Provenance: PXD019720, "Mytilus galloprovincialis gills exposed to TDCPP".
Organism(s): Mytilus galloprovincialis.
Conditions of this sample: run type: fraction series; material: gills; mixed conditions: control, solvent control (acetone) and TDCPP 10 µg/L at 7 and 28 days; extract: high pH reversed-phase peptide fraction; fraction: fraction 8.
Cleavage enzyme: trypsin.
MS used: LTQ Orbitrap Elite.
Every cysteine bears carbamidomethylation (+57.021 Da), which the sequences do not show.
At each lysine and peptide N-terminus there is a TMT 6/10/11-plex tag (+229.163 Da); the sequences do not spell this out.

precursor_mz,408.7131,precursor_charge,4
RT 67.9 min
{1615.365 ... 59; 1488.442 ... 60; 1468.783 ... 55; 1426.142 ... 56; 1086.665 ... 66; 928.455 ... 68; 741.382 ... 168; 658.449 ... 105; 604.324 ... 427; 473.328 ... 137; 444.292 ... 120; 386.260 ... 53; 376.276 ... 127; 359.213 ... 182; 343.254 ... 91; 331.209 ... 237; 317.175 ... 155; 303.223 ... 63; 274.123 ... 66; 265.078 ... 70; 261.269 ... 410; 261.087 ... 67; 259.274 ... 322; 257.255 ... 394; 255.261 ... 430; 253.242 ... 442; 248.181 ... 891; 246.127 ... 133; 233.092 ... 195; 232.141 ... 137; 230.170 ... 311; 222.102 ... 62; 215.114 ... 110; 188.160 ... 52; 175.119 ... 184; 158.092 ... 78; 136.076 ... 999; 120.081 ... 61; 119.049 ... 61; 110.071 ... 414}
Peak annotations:
ion	m/z
y1 +R	175.119
y2 +G	232.141
y3 +V	331.209
y4 +I	444.292
y6 +HC	741.382
b3 +YNP	604.324
y1-NH3	158.092
y2-NH3	215.114
immonium H	110.071
immonium Y	136.076
intact tag	230.170
Putative peptide: YNPTWHCIVGR - 99%
Monoisotopic mass: 1630.8241 Da
Residues whose order the peaks leave open: Y1-P3, T4-W5, H6-C7